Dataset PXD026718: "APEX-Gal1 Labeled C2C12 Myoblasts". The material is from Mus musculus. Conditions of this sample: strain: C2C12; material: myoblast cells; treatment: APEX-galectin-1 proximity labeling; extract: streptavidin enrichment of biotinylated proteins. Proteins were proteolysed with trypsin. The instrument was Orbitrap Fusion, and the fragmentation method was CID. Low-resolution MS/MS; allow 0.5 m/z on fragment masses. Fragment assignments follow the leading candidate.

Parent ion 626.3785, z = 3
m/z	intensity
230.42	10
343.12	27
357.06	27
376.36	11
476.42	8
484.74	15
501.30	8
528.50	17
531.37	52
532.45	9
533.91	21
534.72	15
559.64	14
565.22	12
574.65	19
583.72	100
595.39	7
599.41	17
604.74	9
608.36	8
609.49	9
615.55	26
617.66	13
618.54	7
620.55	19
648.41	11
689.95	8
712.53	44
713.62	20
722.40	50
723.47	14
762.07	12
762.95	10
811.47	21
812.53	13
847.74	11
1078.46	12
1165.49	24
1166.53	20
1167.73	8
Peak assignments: 501.30 [y4]; 648.41 [y5 +F]; 811.47 [y6 +Y]; 1165.49 [y10]; 583.72 [y10²⁺]; 762.07 [y11²⁺ +K[TMT6plex]]; 565.22 [y13³⁺ +GL]; 712.53 [b5]; 357.06 [b5²⁺]; 484.74 [b8²⁺ +PGT]; 533.91 [b9²⁺ +V]; 615.55 [b10²⁺ +Y]; 620.55 [prec-H2O³⁺]; 713.62 [b5+i]; 812.53 [y6+i]; 1166.53 [y10+i]
Putative IDs:
#1 LAGLK[TMT6plex]PGTVYFVQVR [0.99]
Modified residues: a TMT 6/10/11-plex tag on K5; Theoretical neutral mass: 1876.1137 Da; Precursor mass error: -0.0 ppm; Backbone bonds with an ion: 7 of 14; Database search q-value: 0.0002; Residues whose order the peaks leave open: L1-A2, G3-L4, P6-T8, V12-R15